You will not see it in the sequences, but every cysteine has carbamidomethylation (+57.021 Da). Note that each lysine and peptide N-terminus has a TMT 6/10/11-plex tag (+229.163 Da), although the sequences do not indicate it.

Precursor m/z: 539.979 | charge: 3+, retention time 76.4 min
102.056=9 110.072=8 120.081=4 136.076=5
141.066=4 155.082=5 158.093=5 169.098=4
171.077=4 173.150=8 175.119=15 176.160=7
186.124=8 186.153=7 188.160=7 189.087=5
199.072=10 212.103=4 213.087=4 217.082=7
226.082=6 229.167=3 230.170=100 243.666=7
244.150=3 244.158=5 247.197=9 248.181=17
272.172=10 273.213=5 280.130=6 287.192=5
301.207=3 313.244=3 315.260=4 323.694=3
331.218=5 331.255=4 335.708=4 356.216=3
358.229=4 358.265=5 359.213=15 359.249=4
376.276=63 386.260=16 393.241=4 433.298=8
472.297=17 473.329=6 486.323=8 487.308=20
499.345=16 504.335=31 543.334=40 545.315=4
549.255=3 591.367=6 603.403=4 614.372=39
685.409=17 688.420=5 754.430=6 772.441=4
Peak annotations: 102.056 (Imm-E); 230.170 (whole tag); 244.158 (y2-NH3++); 331.218 (a1); 358.265 (y1-H2O); 359.213 (b1); 359.249 (y1-NH3); 376.276 (y1); 472.297 (b2); 486.323 (y2-H2O); 487.308 (y2-NH3); 504.335 (y2); 543.334 (b3); 603.403 (y3); 614.372 (b4); 685.409 (b5); 754.430 (b6-H2O); 772.441 (b6)
Proposed sequence: ELAAASENVQK, probability 99%
Modifications: only the fixed ones
Elemental formula: C64[13C]8H122N16[15N]2O23
Matched intensity: 58%

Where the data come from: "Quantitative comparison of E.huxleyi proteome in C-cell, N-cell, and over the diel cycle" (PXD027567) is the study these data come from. Source species: Emiliania huxleyi. Quantitative TMT proteomics of whole-cell Emiliania huxleyi proteome over a 24 hour light/dark cycle, and comparing calcifying C-cells with non-calcifying N-cells. The design samples time points across the diel cycle. Digestion enzyme: trypsin. The fragmentation method was HCD, and the measurements were made on Q Exactive HF.